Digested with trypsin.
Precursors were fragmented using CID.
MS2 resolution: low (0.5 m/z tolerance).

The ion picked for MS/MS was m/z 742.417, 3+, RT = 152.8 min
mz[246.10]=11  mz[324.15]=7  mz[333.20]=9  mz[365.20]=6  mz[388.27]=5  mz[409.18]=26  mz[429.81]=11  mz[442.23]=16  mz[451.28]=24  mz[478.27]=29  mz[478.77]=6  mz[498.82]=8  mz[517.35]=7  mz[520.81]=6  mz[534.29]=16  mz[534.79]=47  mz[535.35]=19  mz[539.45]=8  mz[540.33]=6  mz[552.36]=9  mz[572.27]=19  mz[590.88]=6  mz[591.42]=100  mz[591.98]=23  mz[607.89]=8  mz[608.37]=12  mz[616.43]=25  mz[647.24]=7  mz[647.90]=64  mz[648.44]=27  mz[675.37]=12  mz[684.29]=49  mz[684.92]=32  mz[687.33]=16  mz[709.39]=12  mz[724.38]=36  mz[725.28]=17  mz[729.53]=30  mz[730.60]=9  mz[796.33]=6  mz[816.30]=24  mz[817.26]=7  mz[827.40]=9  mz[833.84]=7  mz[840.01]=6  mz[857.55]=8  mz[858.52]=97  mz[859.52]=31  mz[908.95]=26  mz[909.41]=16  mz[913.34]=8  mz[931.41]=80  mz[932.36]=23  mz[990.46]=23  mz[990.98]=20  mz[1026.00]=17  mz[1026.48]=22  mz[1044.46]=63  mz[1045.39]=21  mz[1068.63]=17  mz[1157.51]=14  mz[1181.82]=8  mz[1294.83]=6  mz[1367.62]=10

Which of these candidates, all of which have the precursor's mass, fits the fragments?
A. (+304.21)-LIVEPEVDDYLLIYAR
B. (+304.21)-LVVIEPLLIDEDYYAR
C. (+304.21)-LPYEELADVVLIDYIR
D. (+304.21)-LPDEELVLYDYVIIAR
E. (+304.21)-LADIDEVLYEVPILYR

It is B, (+304.21)-LVVIEPLLIDEDYYAR. Matched b and y ions per candidate: 4 for A, 17 for B, 2 for C, 1 for D and 1 for E.

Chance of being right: 99%
Interpreted peaks:
ion	m/z
y2	246.10
y3	409.18
b5++	429.81
b6++	478.27
b2	517.35
y4	572.27
b8++	591.42
b3	616.43
b9++	647.90
y11-H2O++	675.37
y11++	684.29
y5	687.33
b4	729.53
b4 M+1	730.60
y13-H2O++	796.33
y6	816.30
y6 M+1	817.26
b12++	827.40
b5	858.52
b5 M+1	859.52
b13++	908.95
y7-H2O	913.34
y7	931.41
y7 M+1	932.36
b14++	990.46
b15++	1026.00
y8	1044.46
y8 M+1	1045.39
b7	1068.63
y9	1157.51
b8	1181.82
b9	1294.83
y11	1367.62